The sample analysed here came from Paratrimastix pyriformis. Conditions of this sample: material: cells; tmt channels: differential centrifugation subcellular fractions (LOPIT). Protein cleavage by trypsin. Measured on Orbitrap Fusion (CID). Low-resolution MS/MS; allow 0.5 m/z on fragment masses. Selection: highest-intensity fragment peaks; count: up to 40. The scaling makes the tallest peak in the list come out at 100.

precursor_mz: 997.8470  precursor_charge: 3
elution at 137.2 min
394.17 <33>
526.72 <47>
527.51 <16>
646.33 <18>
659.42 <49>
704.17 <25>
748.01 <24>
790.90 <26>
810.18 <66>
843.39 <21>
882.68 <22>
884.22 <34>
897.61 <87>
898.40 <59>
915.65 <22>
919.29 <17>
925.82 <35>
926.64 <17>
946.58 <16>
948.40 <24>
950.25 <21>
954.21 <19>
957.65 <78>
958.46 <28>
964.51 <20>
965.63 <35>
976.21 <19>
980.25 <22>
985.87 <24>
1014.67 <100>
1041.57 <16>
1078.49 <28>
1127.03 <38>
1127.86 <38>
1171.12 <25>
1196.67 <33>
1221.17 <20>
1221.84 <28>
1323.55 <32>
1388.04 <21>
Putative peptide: (+229.16)-K(+229.16)AEPPAPAAN(+0.98)SSWFNPQSTGFGASL
Confidence: favoured, 75%
Measured neutral mass: 2990.519 Da
Assigned peaks:
394.17,b3^2+
526.72,b6^2+
646.33,b9^2+
704.17,b10^2+
790.90,b12^2+
884.22,b13^2+
946.58,y10-H2O
957.65,b14^2+
964.51,y10
1014.67,b15^2+
1078.49,y11
1127.03,b17^2+
1221.17,b19^2+
1323.55,b21^2+